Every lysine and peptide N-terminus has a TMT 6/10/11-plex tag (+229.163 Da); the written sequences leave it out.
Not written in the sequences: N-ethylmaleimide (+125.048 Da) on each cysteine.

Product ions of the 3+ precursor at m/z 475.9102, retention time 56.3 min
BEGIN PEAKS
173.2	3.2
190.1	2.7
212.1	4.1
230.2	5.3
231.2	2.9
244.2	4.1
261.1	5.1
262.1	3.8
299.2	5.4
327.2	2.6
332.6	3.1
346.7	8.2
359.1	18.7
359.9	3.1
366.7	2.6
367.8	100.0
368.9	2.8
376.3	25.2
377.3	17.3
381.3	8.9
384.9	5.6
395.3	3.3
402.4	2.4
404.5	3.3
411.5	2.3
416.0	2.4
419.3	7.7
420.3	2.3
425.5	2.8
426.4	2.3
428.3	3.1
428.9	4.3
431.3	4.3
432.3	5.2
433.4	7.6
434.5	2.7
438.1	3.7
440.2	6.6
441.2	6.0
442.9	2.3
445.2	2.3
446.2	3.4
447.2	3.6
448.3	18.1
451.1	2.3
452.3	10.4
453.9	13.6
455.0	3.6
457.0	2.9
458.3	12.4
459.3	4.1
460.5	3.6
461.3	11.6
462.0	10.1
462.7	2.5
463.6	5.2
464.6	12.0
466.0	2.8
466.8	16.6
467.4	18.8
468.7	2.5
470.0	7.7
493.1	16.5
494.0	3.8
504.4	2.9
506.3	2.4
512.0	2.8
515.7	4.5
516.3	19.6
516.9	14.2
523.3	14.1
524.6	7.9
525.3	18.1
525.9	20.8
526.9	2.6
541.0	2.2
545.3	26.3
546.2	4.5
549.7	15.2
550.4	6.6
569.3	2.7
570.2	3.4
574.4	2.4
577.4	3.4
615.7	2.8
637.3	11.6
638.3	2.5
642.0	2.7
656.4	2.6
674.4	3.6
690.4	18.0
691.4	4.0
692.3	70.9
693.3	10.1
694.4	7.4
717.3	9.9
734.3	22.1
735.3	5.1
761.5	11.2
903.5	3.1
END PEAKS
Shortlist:
  WEFPNFNSR (confidence 0.99)
Modified residues: only the fixed ones
Calculated monoisotopic mass: 1424.7040 Da
Matched intensity: 41%
Backbone bonds with an ion: 5 of 8
Protein: FAST kinase domain-containing protein 4 (Tbrg4, Q91YM4)
Precursor neutral mass: 1424.709 Da
Interpreted peaks:
244.2	y2-18
367.8	y6^2
376.3	y3
452.3	b5^2
516.9	b6-18^2
523.3	y4
525.9	b6^2
545.3	b2
546.2	b2 13C
637.3	y5
638.3	y5 13C
692.3	b3
693.3	b3 13C
717.3	y6-17
734.3	y6
735.3	y6 13C
903.5	b5

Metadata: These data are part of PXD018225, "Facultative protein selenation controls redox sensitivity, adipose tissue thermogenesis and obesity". Source organism: Mus musculus. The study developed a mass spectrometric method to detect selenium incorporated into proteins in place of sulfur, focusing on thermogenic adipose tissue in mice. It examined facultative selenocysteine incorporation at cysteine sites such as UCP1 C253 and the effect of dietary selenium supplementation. Enzymatic digestion was performed using trypsin. Spectra were acquired by CID fragmentation; the instrument was LTQ Orbitrap Velos. The fragment scans are low resolution (about ±0.5 m/z).